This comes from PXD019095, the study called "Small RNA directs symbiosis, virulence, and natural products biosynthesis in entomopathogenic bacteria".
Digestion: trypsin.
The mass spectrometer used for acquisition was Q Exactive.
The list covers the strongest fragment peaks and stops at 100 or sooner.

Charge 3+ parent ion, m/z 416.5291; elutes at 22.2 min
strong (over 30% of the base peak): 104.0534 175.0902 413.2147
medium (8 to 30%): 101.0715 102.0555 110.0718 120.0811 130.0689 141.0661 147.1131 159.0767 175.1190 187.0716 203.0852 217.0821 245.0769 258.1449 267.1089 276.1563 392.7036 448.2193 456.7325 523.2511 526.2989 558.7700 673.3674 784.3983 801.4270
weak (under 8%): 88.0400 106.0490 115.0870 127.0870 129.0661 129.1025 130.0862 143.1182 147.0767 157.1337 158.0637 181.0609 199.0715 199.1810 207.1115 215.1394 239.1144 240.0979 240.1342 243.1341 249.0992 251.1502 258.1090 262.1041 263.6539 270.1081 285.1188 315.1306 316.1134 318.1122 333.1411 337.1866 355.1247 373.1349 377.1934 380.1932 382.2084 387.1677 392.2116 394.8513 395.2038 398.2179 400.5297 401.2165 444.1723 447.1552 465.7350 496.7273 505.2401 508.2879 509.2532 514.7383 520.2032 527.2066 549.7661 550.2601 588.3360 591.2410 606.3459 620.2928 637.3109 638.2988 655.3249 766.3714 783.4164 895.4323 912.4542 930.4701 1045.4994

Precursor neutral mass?
The calculation (m/z − 1.00728) × 3 returns 1246.565 Da.

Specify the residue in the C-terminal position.
Lysine (K)

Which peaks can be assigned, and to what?
m/z 88.0400: imm. D
m/z 101.0715: imm. Q
m/z 102.0555: imm. E
m/z 104.0534: imm. M
m/z 110.0718: imm. H
m/z 120.0811: imm. F
m/z 129.1025: y1-H2O
m/z 130.0689: y2-NH3^2+
m/z 130.0862: y1-NH3
m/z 147.1131: y1
m/z 159.0767: int AD-CO
m/z 175.0902: a2
m/z 187.0716: int AD
m/z 203.0852: b2
m/z 207.1115: y3^2+
m/z 217.0821: int DE-CO
m/z 239.1144: int HE-CO
m/z 240.0979: int EQ-H2O
m/z 245.0769: int DE
m/z 249.0992: int HE-H2O
m/z 251.1502: int LH
m/z 258.1090: int EQ
m/z 258.1449: y2-H2O
m/z 263.6539: y4^2+
m/z 267.1089: int HE
m/z 276.1563: y2
m/z 316.1134: int ADE
m/z 318.1122: b3
m/z 337.1866: y5^2+
m/z 355.1247: int DEQ-H2O
m/z 373.1349: int DEQ
m/z 380.1932: int LHE
m/z 392.2116: y6-H2O^2+
m/z 392.7036: y6-NH3^2+
m/z 395.2038: y3-H2O
m/z 398.2179: int FLH
m/z 401.2165: y6^2+
m/z 413.2147: y3
m/z 444.1723: int ADEQ
m/z 447.1552: b4
m/z 456.7325: y7-H2O^2+
m/z 465.7350: y7^2+
m/z 508.2879: y4-H2O
m/z 514.7383: y8-NH3^2+
m/z 520.2032: int DEQF
m/z 523.2511: y8^2+
m/z 526.2989: y4
m/z 549.7661: y9-H2O^2+
m/z 550.2601: y9-NH3^2+
m/z 558.7700: y9^2+
m/z 673.3674: y5
m/z 783.4164: y6-H2O
m/z 784.3983: y6-NH3
m/z 801.4270: y6
m/z 912.4542: y7-H2O
m/z 930.4701: y7
m/z 1045.4994: y8

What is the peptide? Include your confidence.
MADEQFLHEK
Probability correct: 0.99
Close rivals: none